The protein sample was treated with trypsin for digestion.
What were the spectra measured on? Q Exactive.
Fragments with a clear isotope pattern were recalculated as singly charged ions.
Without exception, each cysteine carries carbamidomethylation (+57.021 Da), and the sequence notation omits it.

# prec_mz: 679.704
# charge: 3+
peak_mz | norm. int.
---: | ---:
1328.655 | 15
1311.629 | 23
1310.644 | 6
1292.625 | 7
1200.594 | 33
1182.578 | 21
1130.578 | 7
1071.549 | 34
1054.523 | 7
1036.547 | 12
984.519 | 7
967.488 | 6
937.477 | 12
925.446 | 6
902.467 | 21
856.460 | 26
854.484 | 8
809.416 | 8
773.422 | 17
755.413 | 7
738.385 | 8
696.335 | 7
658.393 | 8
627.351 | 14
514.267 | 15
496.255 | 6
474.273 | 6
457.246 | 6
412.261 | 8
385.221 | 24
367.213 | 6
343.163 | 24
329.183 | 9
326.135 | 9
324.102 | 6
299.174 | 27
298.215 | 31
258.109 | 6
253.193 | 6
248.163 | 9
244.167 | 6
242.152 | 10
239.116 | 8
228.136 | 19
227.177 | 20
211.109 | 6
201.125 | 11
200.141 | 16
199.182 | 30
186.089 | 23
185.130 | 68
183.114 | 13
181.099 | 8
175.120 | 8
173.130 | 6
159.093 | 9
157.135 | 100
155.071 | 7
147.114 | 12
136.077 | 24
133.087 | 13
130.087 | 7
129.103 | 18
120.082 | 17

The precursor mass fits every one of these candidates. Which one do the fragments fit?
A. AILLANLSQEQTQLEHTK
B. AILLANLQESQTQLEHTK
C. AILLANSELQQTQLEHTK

Answer: B
Matching the b and y ions to the spectrum gives 11 for A, 13 for B and 10 for C.

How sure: almost certain
Peak labels: 157.135 (a2), 185.130 (b2), 1071.549 (y9), 1200.594 (y10), 298.215 (b3), 199.182 (internal IL-CO), 299.174 (internal LAN), 856.460 (y7), 385.221 (y3), 186.089 (internal AN), 1311.629 (y11-NH3), 1182.578 (y10-H2O), 227.177 (internal IL), 228.136 (internal NL), 129.103 (y1-H2O), 200.141 (internal NL-CO), 514.267 (y4), 1328.655 (y11), 627.351 (y5), 147.114 (y1), 242.152 (internal LQ), 248.163 (y2), 239.116 (internal HT), 738.385 (y6-NH3), 412.261 (internal LLAN), 1054.523 (y9-NH3), 130.087 (y1-NH3), 755.413 (y6), 984.519 (y8), 496.255 (y4-H2O), 258.109 (internal QE), 367.213 (y3-H2O), 967.488 (y8-NH3), 1310.644 (y11-H2O)